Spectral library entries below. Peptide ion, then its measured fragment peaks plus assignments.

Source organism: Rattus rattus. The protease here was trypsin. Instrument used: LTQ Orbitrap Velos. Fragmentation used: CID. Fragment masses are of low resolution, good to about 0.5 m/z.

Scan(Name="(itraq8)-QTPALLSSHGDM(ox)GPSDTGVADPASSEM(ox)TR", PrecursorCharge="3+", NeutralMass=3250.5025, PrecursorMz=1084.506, data=[(433.25, 14, "b1"), (516.35, 6, "b2-18"), (534.23, 11, "b2 or y4-18"), (702.44, 4, "b4"), (706.58, 17, "b11^2"), (726.37, 4, "y6"), (815.59, 9, "b5"), (816.54, 5, "b5 13C"), (830.46, 78), (831.48, 39), (832.54, 6), (876.46, 5, "y8-18"), (894.46, 100, "y8"), (895.44, 44, "y8 13C"), (896.48, 17), (926.29, 11), (928.68, 15, "b6"), (929.60, 8, "b6 13C"), (945.50, 6), (949.65, 6), (958.30, 24, "b16^2"), (1000.08, 5), (1009.33, 11, "y9"), (1010.49, 5, "y9 13C"), (1016.54, 14), (1017.44, 5), (1018.40, 4), (1036.10, 5), (1036.78, 7), (1041.38, 4), (1042.46, 23), (1043.56, 7), (1051.98, 5), (1055.32, 9), (1057.70, 14), (1102.50, 4, "b8"), (1122.59, 5), (1130.40, 4), (1138.88, 7), (1147.96, 26), (1148.66, 12), (1170.94, 10, "b21-18^2 or b21-17^2"), (1171.74, 5), (1172.60, 5), (1179.90, 73, "b21^2"), (1180.62, 40), (1236.50, 6, "y12"), (1237.59, 5, "y12 13C"), (1239.64, 9, "b9"), (1240.71, 6, "b9 13C"), (1273.50, 8), (1274.59, 6), (1328.24, 9), (1337.56, 17, "y13"), (1338.54, 14, "y13 13C"), (1339.51, 8), (1344.79, 5), (1359.80, 5, "y27^2"), (1378.88, 6), (1410.75, 8), (1411.72, 10, "b11"), (1412.76, 8, "b11 13C"), (1465.86, 7), (1841.66, 4)])
Estimated probability: 0.99